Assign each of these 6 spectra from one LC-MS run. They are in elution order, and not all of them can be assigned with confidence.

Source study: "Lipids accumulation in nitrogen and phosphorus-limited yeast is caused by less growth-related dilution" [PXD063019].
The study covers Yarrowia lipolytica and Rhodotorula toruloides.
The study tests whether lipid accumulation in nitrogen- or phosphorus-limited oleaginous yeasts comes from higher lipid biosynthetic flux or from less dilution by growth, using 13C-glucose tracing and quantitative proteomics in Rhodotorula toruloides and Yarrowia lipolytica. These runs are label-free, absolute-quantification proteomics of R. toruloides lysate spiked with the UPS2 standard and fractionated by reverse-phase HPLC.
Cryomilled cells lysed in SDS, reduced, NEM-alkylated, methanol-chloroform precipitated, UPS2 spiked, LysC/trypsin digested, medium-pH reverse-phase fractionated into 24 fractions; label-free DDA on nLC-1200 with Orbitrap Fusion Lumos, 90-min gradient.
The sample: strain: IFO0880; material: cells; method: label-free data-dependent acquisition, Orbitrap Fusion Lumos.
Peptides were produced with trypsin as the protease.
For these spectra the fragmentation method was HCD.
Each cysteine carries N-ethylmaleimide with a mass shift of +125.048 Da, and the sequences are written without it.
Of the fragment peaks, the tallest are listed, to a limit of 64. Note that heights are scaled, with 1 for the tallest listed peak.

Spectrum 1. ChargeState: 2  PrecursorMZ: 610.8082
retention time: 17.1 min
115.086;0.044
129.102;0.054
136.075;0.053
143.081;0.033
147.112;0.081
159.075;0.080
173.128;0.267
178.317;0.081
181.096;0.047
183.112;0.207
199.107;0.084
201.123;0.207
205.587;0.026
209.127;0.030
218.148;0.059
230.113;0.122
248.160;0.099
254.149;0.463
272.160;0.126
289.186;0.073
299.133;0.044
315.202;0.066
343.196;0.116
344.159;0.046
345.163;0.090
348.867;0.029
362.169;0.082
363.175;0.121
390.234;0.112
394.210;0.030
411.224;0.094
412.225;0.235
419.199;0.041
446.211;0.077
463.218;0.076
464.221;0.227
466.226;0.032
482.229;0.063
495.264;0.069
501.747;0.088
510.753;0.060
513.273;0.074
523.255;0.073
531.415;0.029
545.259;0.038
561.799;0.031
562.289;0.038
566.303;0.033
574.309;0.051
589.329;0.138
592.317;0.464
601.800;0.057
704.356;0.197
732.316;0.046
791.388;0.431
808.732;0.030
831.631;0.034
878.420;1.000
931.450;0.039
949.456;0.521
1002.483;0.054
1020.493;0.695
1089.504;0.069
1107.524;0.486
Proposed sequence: ISAASSDAQTAAK (near certain)
Modifications: none
Elemental formula: C49H85N15O21
Bond coverage: 11 of 12
Order taken from the database: A8-Q9
Annotated peaks: 147.112 [y1], 218.148 [y2], 289.186 [y3], 390.234 [y4], 589.329 [y6], 704.356 [y7], 791.388 [y8], 878.420 [y9], 949.456 [y10], 1020.493 [y11], 510.753 [y11^2+], 1107.524 [y12], 201.123 [b2], 272.160 [b3], 343.196 [b4], 129.102 [y1-H2O], 931.450 [y10-H2O], 466.226 [y10-H2O^2+], 1002.483 [y11-H2O], 501.747 [y11-H2O^2+], 545.259 [y12-H2O^2+], 183.112 [b2-H2O], 254.149 [b3-H2O], 173.128 [a2], 315.202 [a4], 601.800 [p-H2O^2+], 115.086 [internal AA-CO], 143.081 [internal AA], 159.075 [internal SA], 230.113 [internal QT]

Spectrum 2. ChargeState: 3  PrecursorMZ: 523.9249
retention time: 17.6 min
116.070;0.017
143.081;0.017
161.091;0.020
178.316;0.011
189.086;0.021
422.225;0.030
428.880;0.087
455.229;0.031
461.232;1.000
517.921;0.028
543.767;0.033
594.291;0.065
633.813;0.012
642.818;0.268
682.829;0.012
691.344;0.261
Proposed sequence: STPPTGADASAGERPR (very likely)
Modifications: none
Elemental formula: C63H104N22O25
Bond coverage: 5 of 15
Order taken from the database: S1-T2, G6-D8, A9-R16
Annotated peaks: 422.225 [y8^2+], 543.767 [y11^2+], 594.291 [y12^2+], 642.818 [y13^2+], 428.880 [y13^3+], 691.344 [y14^2+], 461.232 [y14^3+], 189.086 [b2], 633.813 [y13-H2O^2+], 682.829 [y14-NH3^2+], 161.091 [a2], 517.921 [p-H2O^3+]

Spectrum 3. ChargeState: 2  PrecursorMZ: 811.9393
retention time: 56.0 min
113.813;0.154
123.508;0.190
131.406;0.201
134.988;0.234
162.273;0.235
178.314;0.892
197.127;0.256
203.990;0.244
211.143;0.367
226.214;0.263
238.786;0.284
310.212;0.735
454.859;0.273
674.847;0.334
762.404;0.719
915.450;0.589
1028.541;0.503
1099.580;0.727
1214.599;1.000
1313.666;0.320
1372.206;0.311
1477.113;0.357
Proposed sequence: VPLVDALSGPAGGGSPTK (very likely)
Modifications: none
Elemental formula: C71H119N19O24
Bond coverage: 7 of 17
Order taken from the database: S8-K18
Annotated peaks: 915.450 [y11], 1028.541 [y12], 1099.580 [y13], 1214.599 [y14], 1313.666 [y15], 762.404 [y17^2+], 197.127 [b2], 310.212 [b3], 211.143 [internal PL]

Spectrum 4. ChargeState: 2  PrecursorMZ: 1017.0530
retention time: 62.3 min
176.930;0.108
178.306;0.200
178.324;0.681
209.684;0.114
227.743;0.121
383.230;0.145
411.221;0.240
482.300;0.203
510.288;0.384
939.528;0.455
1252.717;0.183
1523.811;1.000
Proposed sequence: APEIVPSSPQGQALQAAIQK (toss-up)
Annotated peaks: 1252.717 [y12], 1523.811 [y15], 411.221 [b4], 510.288 [b5], 383.230 [a4], 482.300 [a5]

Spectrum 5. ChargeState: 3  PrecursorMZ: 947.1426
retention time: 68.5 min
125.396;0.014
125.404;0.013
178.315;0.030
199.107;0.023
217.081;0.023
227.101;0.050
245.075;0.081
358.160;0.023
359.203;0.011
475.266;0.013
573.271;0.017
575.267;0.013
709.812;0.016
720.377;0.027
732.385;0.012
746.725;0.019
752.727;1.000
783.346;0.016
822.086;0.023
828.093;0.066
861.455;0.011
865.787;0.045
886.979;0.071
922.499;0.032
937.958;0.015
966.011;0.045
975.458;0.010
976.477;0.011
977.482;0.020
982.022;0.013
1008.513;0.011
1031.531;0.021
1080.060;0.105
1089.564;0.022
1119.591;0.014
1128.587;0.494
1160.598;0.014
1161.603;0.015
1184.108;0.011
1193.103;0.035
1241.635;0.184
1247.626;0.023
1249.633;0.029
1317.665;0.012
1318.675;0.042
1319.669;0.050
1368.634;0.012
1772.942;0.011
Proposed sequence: DELPEPPMSAPIVRPTTPSSPSTTGFK (very likely)
Modifications: none
Elemental formula: C125H199N31O42S
Bond coverage: 11 of 26
Order taken from the database: D1-E2, P11-V13, R14-T17, P18-K27
Annotated peaks: 1008.513 [y10], 732.385 [y14^2+], 1772.942 [y17], 886.979 [y17^2+], 922.499 [y18^2+], 966.011 [y19^2+], 1031.531 [y20^2+], 1080.060 [y21^2+], 1128.587 [y22^2+], 1193.103 [y23^2+], 1241.635 [y24^2+], 828.093 [y24^3+], 865.787 [y25^3+], 245.075 [b2], 358.160 [b3], 1119.591 [y22-H2O^2+], 1184.108 [y23-H2O^2+], 217.081 [a2], 199.107 [internal PT], 227.101 [internal PE]

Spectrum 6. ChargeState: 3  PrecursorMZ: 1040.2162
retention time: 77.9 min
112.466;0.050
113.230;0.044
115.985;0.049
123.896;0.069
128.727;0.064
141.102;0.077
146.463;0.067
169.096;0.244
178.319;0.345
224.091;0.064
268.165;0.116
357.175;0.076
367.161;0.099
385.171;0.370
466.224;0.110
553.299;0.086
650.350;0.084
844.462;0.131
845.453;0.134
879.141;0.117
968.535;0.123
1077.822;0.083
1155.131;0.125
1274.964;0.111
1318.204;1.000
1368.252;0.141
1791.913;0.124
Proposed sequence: DTPAVPQTPLVSQSDRELLNLPPPPPPDK (toss-up)
Annotated peaks: 553.299 [y5], 650.350 [y6], 844.462 [y8], 1155.131 [y21^2+], 1318.204 [y24^2+], 385.171 [b4], 367.161 [b4-H2O], 466.224 [b5-H2O], 357.175 [a4], 141.102 [internal PA-CO], 169.096 [internal PA], 268.165 [internal PAV]